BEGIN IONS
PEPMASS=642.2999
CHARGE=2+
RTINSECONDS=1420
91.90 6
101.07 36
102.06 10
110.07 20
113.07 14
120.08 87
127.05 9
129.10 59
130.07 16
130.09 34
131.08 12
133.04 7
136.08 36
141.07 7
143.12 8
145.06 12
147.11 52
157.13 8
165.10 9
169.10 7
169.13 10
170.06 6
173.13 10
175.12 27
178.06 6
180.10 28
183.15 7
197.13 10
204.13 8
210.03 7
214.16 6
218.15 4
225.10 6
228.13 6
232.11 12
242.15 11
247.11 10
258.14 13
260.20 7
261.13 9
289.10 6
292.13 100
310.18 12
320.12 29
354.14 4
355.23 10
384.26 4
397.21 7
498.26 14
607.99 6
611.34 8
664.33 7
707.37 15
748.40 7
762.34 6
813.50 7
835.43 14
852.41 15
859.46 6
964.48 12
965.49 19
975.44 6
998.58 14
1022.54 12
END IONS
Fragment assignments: 147.11 (y1) | 310.18 (y2) | 397.21 (y3) | 498.26 (y4) | 611.34 (y5) | 748.40 (y6) | 835.43 (y7) | 964.48 (y8) | 320.12 (b2) | 129.10 (y1-18) | 130.09 (y1-17) | 145.06 (a1) | 292.13 (a2) | 225.10 (internal-SH) | 102.06 (imm. E) | 110.07 (imm. H) | 120.08 (imm. F) | 136.08 (imm. Y)
Suggested sequence: [+57.0215]-DFESHITSYK, 0.55; D[+57.0215]FESHITSYK, 0.15; other, 0.30
Too few site-determining ions to place the modification firmly.
Precursor neutral mass: 1282.585 Da

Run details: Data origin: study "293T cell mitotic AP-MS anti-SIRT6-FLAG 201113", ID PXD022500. Biological source: Homo sapiens. Conditions of this sample: strain: HEK293T; material: cells; treatment: paclitaxel (mitotic arrest); time: mitosis; medium: DMEM with 10% fetal bovine serum; extract: anti-FLAG immunoprecipitation, in-gel digest. Digest: trypsin. The peptide ions were fragmented by HCD; the mass spectrometer was Q Exactive HF.